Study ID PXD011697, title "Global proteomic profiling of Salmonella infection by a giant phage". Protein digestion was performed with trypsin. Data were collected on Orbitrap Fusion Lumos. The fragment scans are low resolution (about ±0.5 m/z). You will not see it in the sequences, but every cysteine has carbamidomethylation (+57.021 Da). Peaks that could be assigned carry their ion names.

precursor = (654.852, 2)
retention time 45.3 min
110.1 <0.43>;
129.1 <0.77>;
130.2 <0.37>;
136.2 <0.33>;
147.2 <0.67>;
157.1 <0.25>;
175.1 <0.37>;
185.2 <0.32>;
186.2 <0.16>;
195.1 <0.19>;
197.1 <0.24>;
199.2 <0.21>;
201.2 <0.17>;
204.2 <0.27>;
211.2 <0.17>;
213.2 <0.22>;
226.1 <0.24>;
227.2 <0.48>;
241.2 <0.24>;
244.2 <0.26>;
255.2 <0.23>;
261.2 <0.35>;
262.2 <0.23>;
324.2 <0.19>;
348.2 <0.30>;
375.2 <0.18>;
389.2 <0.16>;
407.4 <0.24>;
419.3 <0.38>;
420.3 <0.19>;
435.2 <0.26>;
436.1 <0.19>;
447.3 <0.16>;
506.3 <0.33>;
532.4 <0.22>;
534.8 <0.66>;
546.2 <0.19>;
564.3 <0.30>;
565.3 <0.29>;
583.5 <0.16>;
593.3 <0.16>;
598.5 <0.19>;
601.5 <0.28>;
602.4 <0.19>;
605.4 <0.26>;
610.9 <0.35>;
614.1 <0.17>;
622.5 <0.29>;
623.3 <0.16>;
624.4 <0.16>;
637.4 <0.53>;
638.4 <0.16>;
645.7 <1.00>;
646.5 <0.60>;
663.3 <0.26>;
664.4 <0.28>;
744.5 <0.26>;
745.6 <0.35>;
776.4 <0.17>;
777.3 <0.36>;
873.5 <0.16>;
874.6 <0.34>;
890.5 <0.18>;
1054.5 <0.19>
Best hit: none found
Measured neutral mass: 1307.689 Da